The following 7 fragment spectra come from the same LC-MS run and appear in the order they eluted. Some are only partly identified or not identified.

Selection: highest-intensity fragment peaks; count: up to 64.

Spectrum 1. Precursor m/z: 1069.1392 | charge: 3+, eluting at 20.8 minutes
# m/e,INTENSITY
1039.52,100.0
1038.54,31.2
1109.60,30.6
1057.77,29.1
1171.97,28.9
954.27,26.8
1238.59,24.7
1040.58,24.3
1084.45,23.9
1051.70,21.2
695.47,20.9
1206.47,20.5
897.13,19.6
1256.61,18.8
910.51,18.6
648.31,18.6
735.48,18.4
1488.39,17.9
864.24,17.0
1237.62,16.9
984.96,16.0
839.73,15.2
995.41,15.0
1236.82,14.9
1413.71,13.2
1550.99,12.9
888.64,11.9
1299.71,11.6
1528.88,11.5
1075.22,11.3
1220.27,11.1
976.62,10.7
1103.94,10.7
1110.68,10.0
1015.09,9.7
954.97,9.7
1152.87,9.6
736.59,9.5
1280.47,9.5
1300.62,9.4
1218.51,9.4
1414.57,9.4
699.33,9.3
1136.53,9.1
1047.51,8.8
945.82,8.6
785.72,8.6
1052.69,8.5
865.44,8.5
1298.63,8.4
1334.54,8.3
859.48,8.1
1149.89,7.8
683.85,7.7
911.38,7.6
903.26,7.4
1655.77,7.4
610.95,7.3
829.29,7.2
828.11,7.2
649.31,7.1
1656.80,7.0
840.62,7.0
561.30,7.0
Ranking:
- (+229.16)-QSSYSQQPYN(+0.98)NQGQQQNMESSGSQGGR [40%]
- (+229.16)-QSSYSQQ(+0.98)PYNNQGQQQNMESSGSQGGR [15%]
- (+229.16)-QSSYSQ(+0.98)QPYNNQGQQQNMESSGSQGGR [15%]
- (+229.16)-Q(+0.98)SSYSQQPYNNQGQQQNMESSGSQGGR [10%]
Positional isomers that this scan does not fully resolve.
Assignments, taking the likeliest candidate: 561.30 = y6; 648.31 = y7; 735.48 = y8; 864.24 = y9; 995.41 = y10; 1109.60 = y11; 1237.62 = y12; 897.13 = y17^2; 1084.45 = y20^2; 695.47 = b4; 910.51 = b6; 1038.54 = b7; 1298.63 = b9; 1413.71 = b10; 1655.77 = b12; 984.96 = b15^2; 1171.97 = b18^2; 649.31 = y7+i; 736.59 = y8+i; 911.38 = b6+i; 1110.68 = y11+i; 1414.57 = b10+i; 1656.80 = b12+i

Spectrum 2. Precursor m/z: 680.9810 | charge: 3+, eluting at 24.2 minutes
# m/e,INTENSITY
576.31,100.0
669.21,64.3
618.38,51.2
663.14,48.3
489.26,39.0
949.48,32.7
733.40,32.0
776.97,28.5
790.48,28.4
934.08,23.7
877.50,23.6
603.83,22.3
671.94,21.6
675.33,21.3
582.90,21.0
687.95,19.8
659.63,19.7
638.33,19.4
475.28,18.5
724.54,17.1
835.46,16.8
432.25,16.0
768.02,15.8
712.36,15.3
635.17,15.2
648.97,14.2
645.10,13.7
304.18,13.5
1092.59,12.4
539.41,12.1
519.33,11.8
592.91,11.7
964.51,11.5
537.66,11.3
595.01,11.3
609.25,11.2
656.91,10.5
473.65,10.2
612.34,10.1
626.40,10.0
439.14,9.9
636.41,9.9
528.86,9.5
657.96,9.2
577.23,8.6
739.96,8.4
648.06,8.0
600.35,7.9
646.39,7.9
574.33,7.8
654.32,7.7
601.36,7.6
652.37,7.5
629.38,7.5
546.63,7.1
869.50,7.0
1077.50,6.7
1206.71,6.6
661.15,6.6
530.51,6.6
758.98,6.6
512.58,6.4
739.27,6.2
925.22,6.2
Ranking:
- (+229.16)-MASVN(+0.98)GSSQNC(+57.02)VSGQER [98%]
Molecular formula: C76[13C]4H134N25[15N]O32S2
Mass error: +0.4 ppm
Assignments: 304.18 = y2; 489.26 = y4; 576.31 = y5; 675.33 = y6; 835.46 = y7; 949.48 = y8; 475.28 = y8^2; 1077.50 = y9; 539.41 = y9^2; 582.90 = y10^2; 626.40 = y11^2; 712.36 = y13^2; 519.33 = b3; 618.38 = b4; 790.48 = b6; 877.50 = b7; 964.51 = b8; 1092.59 = b9; 1206.71 = b10; 603.83 = b10^2; 776.97 = b13^2; 869.50 = b15^2; 934.08 = b16^2; 600.35 = b4-H2O; 595.01 = b10-H2O^2; 724.54 = b12-H2O^2; 768.02 = b13-H2O^2; 432.25 = y3 or b2; 733.40 = b5 or b12^2; 577.23 = y5+i

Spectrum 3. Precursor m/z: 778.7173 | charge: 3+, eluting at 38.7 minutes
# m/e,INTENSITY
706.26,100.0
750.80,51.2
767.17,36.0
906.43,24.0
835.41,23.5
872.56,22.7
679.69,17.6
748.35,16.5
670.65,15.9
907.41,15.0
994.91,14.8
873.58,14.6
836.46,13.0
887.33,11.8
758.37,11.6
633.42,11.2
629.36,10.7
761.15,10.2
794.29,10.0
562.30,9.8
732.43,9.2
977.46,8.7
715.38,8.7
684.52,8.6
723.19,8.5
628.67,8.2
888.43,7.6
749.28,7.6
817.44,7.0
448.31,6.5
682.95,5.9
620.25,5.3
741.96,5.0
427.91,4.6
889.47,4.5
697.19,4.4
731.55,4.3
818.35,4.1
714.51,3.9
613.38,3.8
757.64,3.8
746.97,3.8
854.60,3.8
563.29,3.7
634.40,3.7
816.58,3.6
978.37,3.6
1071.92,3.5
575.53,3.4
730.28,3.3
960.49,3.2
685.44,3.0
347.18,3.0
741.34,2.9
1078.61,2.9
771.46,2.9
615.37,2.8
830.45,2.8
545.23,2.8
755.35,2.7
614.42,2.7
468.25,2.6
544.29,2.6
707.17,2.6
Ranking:
- (+229.16)-IQAAASTPTN(+0.98)ATAASDANTGDR [80%]
- (+229.16)-IQ(+0.98)AAASTPTNATAASDANTGDR [5%]
Positional isomers that this scan does not fully resolve.
Assignments, taking the likeliest candidate: 347.18 = y3; 448.31 = y4; 562.30 = y5; 633.42 = y6; 748.35 = y7; 835.41 = y8; 906.43 = y9; 977.46 = y10; 1078.61 = y11; 575.53 = y12^2; 613.38 = b4; 684.52 = b5; 771.46 = b6; 872.56 = b7; 679.69 = b12^2; 750.80 = b14^2; 794.29 = b15^2; 887.33 = b17^2; 994.91 = b19^2; 544.29 = y5-H2O; 545.23 = y5-NH3; 615.37 = y6-H2O; 960.49 = y10-NH3; 854.60 = b7-H2O; 670.65 = b12-H2O^2; 706.26 = b13-H2O^2; 563.29 = y5+i; 634.40 = y6+i; 685.44 = b5+i; 749.28 = y7+i; 836.46 = y8+i; 873.58 = b7+i; 907.41 = y9+i; 978.37 = y10+i

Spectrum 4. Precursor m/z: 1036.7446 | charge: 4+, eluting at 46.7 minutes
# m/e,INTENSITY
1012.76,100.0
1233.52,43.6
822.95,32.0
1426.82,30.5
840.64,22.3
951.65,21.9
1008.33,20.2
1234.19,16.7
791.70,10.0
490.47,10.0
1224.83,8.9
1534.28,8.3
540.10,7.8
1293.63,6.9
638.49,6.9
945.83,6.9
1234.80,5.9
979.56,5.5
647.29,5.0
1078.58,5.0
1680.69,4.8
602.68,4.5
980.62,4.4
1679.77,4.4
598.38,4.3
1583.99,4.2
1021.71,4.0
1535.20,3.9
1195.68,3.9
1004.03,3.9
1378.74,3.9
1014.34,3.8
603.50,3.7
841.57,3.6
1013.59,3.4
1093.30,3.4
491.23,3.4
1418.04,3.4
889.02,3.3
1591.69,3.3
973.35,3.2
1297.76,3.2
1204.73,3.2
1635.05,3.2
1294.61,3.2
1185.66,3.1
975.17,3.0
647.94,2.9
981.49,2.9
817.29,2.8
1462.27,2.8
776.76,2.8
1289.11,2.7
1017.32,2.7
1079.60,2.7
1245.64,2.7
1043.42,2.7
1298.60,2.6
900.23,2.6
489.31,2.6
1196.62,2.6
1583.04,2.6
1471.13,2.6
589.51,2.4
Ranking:
- (+229.16)-RHSS(+79.97)VSDSQPC(+57.02)EPPSVGTEYSQGASPQPQHQLK(+229.16) [30%]
- (+229.16)-RHS(+79.97)SVSDSQPC(+57.02)EPPSVGTEYSQGASPQPQHQLK(+229.16) [30%]
- (+229.16)-RHSSVS(+79.97)DSQPC(+57.02)EPPSVGTEYSQGASPQPQHQLK(+229.16) [25%]
- (+229.16)-RHSSVSDS(+79.97)QPC(+57.02)EPPSVGTEYSQGASPQPQHQLK(+229.16) [10%]
Positional isomers that this scan does not fully resolve.
Assignments, taking the likeliest candidate: 489.31 = y2; 979.56 = y6; 490.47 = y6^2; 1204.73 = y8; 1233.52 = y21^2; 1297.76 = y22^2; 1078.58 = b7; 1293.63 = b9; 1679.77 = b12; 840.64 = b12^2; 1195.68 = b9-H3PO4; 598.38 = b9-H3PO4^2; 791.70 = b12-H3PO4^2; 1079.60 = b7+i; 1196.62 = b9-H3PO4+i; 1294.61 = b9+i; 1680.69 = b12+i

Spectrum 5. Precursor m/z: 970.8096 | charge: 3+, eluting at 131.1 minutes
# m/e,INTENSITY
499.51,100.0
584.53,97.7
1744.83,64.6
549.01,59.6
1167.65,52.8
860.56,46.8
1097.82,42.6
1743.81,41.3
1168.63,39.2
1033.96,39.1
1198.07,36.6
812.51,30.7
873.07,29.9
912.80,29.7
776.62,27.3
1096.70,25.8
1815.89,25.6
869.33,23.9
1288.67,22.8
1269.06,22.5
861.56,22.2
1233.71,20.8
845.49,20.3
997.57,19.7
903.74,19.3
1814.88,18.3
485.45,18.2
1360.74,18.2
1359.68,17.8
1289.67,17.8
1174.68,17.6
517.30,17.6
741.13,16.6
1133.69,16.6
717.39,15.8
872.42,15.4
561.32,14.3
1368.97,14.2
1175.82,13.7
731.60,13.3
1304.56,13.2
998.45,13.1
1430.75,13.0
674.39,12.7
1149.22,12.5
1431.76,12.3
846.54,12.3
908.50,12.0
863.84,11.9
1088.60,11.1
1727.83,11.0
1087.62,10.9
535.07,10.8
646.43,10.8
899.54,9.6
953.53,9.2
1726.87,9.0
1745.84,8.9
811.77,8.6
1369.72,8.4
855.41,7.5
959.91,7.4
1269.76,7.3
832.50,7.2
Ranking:
- (+229.16)-MAEIGEHVAPSEAANSLEQAQ(+0.98)AAAER [85%]
- (+229.16)-MAEIGEHVAPSEAANSLEQ(+0.98)AQAAAER [10%]
Positional isomers that this scan does not fully resolve.
Molecular formula: C118[13C]4H197N34[15N]O45S
Mass error: +1.4 ppm
Assignments, taking the likeliest candidate: 517.30 = y5; 717.39 = y7; 845.49 = y8; 1087.62 = y10; 1174.68 = y11; 1288.67 = y12; 1359.68 = y13; 1430.75 = y14; 1743.81 = y17; 872.42 = y17^2; 1814.88 = y18; 561.32 = b3; 674.39 = b4; 731.60 = b5; 860.56 = b6; 997.57 = b7; 499.51 = b7^2; 1096.70 = b8; 549.01 = b8^2; 1167.65 = b9; 584.53 = b9^2; 741.13 = b12^2; 776.62 = b13^2; 869.33 = b15^2; 912.80 = b16^2; 1033.96 = b18^2; 1097.82 = b19^2; 1198.07 = b21^2; 1269.06 = b23^2; 1304.56 = b24^2; 1368.97 = b25^2; 1726.87 = y17-NH3; 903.74 = b16-H2O^2; 959.91 = b17-H2O^2; 1088.60 = b19-H2O^2; 832.50 = a6; 646.43 = y6 or a4; 846.54 = y8+i; 861.56 = b6+i; 998.45 = b7+i; 1168.63 = b9+i; 1289.67 = y12+i; 1431.76 = y14+i; 1727.83 = y17-NH3+i

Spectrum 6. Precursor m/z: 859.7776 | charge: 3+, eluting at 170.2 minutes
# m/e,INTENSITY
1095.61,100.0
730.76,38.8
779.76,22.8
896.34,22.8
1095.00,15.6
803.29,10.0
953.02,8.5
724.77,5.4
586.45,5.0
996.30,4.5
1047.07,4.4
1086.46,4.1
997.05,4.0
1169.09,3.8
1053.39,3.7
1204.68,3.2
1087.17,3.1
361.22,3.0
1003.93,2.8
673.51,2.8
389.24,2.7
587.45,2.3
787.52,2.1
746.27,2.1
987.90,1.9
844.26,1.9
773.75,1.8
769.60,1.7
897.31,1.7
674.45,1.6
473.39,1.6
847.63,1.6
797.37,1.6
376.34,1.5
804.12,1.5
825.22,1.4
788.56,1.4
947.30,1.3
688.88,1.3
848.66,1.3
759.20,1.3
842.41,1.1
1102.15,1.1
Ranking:
- GIAFPTSISVNNC(+57.02)VC(+57.02)HFSPLK(+229.16) [99%]
Molecular formula: C112[13C]4H182N29[15N]O32S2
Mass error: +1.1 ppm
Assignments: 586.45 = y3; 673.51 = y4; 896.34 = y13^2; 996.30 = y15^2; 1095.00 = y17^2; 779.76 = y18^3; 389.24 = b4; 787.52 = b8; 361.22 = a4; 730.76 = y17^3 or b14^2; 803.29 = y11^2 or y19^3

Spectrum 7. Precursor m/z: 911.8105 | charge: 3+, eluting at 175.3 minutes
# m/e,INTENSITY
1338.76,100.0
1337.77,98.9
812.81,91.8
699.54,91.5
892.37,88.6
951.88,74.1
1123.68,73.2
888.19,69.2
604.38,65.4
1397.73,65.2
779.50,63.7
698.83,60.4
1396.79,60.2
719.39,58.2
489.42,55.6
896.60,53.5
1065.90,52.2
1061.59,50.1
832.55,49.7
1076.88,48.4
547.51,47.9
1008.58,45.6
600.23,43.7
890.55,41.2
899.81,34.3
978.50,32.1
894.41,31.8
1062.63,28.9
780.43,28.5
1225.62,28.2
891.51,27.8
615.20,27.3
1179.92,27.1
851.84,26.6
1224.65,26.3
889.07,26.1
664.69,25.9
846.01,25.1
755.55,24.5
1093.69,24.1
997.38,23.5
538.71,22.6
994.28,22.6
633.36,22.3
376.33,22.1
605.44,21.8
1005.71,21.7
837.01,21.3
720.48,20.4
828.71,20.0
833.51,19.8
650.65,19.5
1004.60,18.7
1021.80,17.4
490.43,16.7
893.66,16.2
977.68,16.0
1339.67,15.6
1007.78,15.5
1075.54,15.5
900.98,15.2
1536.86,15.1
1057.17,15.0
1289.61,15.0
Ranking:
- (+229.16)-GYLTDLNSMIPTHGGDIN(+0.98)DIK(+229.16) [98%]
Molecular formula: C114[13C]8H195N27[15N]2O39S
Mass error: -0.0 ppm
Assignments: 376.33 = y1; 489.42 = y2; 604.38 = y3; 719.39 = y4; 832.55 = y5; 1004.60 = y7; 1061.59 = y8; 650.65 = y10^2; 1396.79 = y11; 698.83 = y11^2; 755.55 = y12^2; 978.50 = y16^2; 779.50 = b5; 1093.69 = b8; 1224.65 = b9; 1337.77 = b10; 837.01 = b13^2; 894.41 = b15^2; 951.88 = b16^2; 1065.90 = b18^2; 1179.92 = b20^2; 1075.54 = b8-H2O; 490.43 = y2+i; 605.44 = y3+i; 720.48 = y4+i; 780.43 = b5+i; 833.51 = y5+i; 1062.63 = y8+i; 1338.76 = b10+i; 1397.73 = y11+i

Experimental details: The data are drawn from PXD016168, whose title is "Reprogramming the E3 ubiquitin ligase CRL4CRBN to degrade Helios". The sample comes from Homo sapiens. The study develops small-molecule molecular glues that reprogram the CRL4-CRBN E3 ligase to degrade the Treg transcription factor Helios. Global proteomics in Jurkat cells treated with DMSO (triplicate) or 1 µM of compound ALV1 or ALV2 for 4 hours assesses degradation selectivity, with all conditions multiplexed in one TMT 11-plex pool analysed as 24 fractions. Recorded for this sample: run type: fraction series; strain: Jurkat; material: cells; health: T-cell acute lymphoblastic leukemia cell line; time: 4 hours; tmt channels: vehicle (DMSO) x3, ALV1 1 µM, ALV2 1 µM; fraction: 24. The digesting enzyme was trypsin. For these measurements the instrument was Orbitrap Fusion Lumos and fragmentation was done by CID. Expect fragment mass errors of up to 0.5 m/z.